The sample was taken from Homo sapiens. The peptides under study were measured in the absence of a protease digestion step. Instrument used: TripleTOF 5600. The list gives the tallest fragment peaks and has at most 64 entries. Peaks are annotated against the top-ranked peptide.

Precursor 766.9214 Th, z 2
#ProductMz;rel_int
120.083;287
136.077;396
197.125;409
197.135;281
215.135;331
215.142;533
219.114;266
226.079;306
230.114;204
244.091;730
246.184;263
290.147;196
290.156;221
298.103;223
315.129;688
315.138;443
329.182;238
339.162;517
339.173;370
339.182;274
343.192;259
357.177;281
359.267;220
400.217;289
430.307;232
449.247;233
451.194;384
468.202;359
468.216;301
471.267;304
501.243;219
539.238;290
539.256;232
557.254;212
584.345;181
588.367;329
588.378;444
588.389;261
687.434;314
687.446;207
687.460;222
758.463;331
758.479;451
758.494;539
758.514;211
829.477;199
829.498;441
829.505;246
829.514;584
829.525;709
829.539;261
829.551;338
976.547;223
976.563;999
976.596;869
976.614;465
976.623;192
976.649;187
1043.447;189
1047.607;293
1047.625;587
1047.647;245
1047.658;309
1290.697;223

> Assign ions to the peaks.
m/z 120.083: Imm-F
m/z 215.142: a2
m/z 230.114: int SAA
m/z 246.184: y2
m/z 315.129: int NEA
m/z 329.182: a3
m/z 339.162: b3-H2O
m/z 357.177: b3
m/z 359.267: y3
m/z 430.307: y4
m/z 468.202: b4-H2O
m/z 539.238: b5-H2O
m/z 557.254: b5
m/z 588.367: y6
m/z 687.434: y7
m/z 758.479: y8
m/z 829.514: y9
m/z 976.596: y10
m/z 1047.625: y11
m/z 1290.697: y13

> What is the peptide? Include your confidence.
EINEAFAAVSAAIVK
Confidence: almost certain